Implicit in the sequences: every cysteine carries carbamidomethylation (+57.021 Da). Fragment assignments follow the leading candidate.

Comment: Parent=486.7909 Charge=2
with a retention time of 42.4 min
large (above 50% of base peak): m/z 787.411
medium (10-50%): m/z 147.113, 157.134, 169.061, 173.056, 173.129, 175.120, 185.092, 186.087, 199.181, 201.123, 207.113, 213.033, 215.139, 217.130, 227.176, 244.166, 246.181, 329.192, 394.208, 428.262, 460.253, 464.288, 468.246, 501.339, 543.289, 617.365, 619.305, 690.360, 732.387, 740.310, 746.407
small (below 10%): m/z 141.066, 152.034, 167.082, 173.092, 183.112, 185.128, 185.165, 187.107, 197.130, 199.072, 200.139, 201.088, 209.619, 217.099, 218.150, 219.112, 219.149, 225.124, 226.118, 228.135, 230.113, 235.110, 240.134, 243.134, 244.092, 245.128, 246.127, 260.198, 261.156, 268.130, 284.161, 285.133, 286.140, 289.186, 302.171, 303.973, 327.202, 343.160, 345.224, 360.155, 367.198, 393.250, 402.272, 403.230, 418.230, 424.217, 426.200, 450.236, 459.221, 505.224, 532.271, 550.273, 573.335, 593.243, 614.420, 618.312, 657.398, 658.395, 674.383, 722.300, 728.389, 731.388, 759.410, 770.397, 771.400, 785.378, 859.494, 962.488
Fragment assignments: 147.113 [y1 +K]; 260.198 [y2 +L]; 617.365 [y6]; 746.407 [y7 +E]; 859.494 [y8 +I]; 227.176 [b2 +II]; 728.389 [y7-18]; 199.181 [a2]
Proposed peptide: IIESVNGLK, 0.90
PTMs: none | Molecular formula: C43H77N11O14 | Calculated mass: 971.5651 Da | Matched intensity: 14% | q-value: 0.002 | Organism: Bos taurus | Neutral mass: 971.567 Da | Order not shown by the fragments: S4-G7
Apparently also in the isolation window: GQPFDVGPR (2+, m/z 486.75): 175.120 [y1]; 186.087 [b2]; 329.192 [y3]; 428.262 [y4]; 543.289 [y5]; 690.360 [y6]; 787.411 [y7]

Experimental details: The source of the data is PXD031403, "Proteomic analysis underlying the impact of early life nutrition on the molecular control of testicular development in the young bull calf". The sample originates from Bos taurus. Sample details: material: testes parenchyma. The digestion used trypsin. The peptide ions were fragmented by HCD; the mass spectrometer was Q Exactive.